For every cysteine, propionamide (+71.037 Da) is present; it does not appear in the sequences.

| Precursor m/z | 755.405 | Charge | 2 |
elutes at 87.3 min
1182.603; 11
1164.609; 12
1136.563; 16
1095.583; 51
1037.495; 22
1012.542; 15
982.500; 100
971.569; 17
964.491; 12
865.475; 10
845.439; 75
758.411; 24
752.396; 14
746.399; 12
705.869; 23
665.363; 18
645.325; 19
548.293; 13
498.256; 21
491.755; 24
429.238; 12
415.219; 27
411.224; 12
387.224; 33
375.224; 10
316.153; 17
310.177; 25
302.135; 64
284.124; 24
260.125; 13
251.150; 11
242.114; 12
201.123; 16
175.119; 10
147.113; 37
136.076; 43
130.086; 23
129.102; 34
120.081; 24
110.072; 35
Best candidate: VSDILHSLFSTYK
Chance of being right: 0.99
Not ruled out: -
Mods: none
Theoretical neutral mass: 1508.7875 Da
Share of listed intensity explained: 86%
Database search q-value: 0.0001
Protein match: Ran-binding protein 6 (RANBP6, O60518)
Protein positions: 850-862
Measured neutral mass: 1508.795 Da
Assigned peaks: y8 (982.500), y7 (845.439), b3 (302.135), y9 (1095.583), immonium Y (136.076), y1 (147.113), immonium H (110.072), y1-H2O (129.102), a4 (387.224), b4 (415.219), y2 (310.177), immonium F (120.081), y8++ (491.755), b3-H2O (284.124), y6 (758.411), y12++ (705.869), y1-NH3 (130.086), y4 (498.256), y5 (645.325), b6 (665.363), internal-SDI (316.153), internal-SL (201.123), b9 (1012.542), b7 (752.396), y9++ (548.293), y3 (411.224), precursor-H2O++ (746.399), y8-H2O (964.491), internal-LH (251.150), b8 (865.475)

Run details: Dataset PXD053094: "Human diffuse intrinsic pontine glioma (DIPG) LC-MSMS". The biological material was derived from Homo sapiens. For digestion, trypsin was used. The instrument was Q Exactive HF, and the fragmentation method was HCD.